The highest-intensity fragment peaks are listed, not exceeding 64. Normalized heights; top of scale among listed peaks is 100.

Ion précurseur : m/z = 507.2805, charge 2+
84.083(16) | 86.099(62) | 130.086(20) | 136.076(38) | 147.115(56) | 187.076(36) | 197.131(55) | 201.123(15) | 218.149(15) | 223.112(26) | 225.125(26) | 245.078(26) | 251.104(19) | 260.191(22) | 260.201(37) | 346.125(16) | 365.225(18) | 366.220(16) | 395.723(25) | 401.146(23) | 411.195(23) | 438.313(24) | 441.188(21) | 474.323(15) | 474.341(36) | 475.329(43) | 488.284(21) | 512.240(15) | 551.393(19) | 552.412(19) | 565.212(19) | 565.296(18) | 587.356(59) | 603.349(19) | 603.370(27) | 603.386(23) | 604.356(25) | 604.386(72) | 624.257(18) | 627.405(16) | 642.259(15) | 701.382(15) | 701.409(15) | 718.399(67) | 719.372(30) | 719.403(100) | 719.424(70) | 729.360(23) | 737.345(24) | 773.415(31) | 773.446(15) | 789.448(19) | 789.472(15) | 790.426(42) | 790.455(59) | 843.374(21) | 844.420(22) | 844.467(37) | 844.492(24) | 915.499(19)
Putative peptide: (pyro)-QLADETLLK [high]
Modified residues: cyclisation to pyroglutamate on the N-terminus; Theoretical neutral mass: 1012.5441 Da; Mass error: +2.3 ppm; Explained intensity: 27%; Protein match: Lamin-B1 (LMNB1, P20700); Residues: 183-191; Species: Homo sapiens; Neutral mass: 1012.546 Da; Stretches of unproven order: Q1-L2, T6-L7
Labelled peaks:
| m/z | ion |
|---|---|
| 84.083 | imm. K-NH3 |
| 86.099 | imm. L/I |
| 130.086 | y1-NH3 |
| 147.115 | y1 |
| 197.131 | a2 |
| 225.125 | b2 |
| 260.201 | y2 |
| 411.195 | b4 |
| 474.323 | y4 |
| 603.370 | y5 |
| 624.257 | b6-NH3 |
| 701.382 | y6-NH3 |
| 718.399 | y6 |
| 737.345 | b7-NH3 |
| 789.448 | y7 |

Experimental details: Sample from Homo sapiens. Deep single-shot proteome profiling of a human induced pluripotent stem cell line using a two-meter monolithic silica C18 capillary column without prefractionation. There are no experimental groups; runs appear to be repeated analyses of three samples. Sample conditions: strain: 585A1 induced pluripotent stem cell line; material: cells. The digestion used trypsin. MS instrument: TripleTOF 5600.